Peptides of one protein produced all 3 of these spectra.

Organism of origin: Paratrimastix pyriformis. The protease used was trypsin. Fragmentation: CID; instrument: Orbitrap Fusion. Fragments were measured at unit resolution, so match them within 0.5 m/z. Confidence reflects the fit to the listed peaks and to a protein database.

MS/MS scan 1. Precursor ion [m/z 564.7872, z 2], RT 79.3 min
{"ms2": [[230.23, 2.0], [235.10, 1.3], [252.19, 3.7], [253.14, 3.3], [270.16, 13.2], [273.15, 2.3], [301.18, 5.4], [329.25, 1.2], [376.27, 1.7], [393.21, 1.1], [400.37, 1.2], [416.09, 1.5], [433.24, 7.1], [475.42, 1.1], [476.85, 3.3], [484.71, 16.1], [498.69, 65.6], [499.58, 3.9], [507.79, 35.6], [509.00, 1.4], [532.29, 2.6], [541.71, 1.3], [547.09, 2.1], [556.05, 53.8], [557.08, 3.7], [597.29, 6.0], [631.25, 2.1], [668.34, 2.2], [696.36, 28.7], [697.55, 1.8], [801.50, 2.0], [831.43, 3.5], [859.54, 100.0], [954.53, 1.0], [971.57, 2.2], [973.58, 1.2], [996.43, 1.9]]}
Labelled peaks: y2-H2O (252.19) | y2 (270.16) | y3 (433.24) | b6++ (498.69) | y4 (532.29) | prec-H2O++ (556.05) | b3 (597.29) | a4 (668.34) | b4 (696.36) | b4 isotope (697.55) | a5 (831.43) | b5 (859.54)
Proposed peptide: (tmt)-YGFVYHN (prob. 99%)

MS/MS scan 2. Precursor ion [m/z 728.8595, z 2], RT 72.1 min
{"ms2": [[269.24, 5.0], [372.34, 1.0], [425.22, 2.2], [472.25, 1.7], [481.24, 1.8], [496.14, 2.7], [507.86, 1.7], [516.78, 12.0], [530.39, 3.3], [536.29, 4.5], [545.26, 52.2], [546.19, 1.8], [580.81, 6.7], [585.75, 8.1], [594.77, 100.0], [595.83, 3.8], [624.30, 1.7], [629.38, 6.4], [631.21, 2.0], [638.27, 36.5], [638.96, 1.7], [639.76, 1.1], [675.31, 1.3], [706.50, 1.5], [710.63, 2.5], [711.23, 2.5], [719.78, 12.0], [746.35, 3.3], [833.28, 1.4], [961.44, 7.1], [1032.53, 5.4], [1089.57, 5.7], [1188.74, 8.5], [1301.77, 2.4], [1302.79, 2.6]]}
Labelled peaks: y2 (269.24) | b2 (372.34) | y4 (425.22) | y5 (496.14) | b4 (530.39) | y7 (711.23) | prec-H2O++ (719.78) | b6 (746.35) | b8 (961.44) | b9 (1032.53) | b10 (1089.57) | b11 (1188.74)
Proposed peptide: (tmt)-AASATDSQAGVSY (prob. 99%)

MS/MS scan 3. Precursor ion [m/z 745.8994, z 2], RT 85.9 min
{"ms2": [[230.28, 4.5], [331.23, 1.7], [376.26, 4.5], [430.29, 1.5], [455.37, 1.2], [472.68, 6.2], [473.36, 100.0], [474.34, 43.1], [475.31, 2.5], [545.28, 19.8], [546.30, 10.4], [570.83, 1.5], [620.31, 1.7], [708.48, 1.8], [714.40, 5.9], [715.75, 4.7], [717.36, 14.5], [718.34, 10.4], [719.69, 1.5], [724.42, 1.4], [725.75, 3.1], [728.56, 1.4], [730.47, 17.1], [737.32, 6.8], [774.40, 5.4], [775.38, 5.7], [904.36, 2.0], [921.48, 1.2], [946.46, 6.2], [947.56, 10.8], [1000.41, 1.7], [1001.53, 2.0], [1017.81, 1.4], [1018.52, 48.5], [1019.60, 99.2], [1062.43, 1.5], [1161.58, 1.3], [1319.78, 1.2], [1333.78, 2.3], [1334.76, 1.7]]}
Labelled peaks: b1 (331.23) | y1 (376.26) | b2 (430.29) | y2 (473.36) | y2 isotope (474.34) | b3 (545.28) | b5 (717.36) | y4 (774.40) | y6 (946.46) | b7-H2O (1000.41) | b7 (1018.52)
Proposed peptide: (tmt)-TVDGDWDPK(tmt) (prob. 99%)

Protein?
Tenascin (PAPYR_951, A0ABQ8UT77).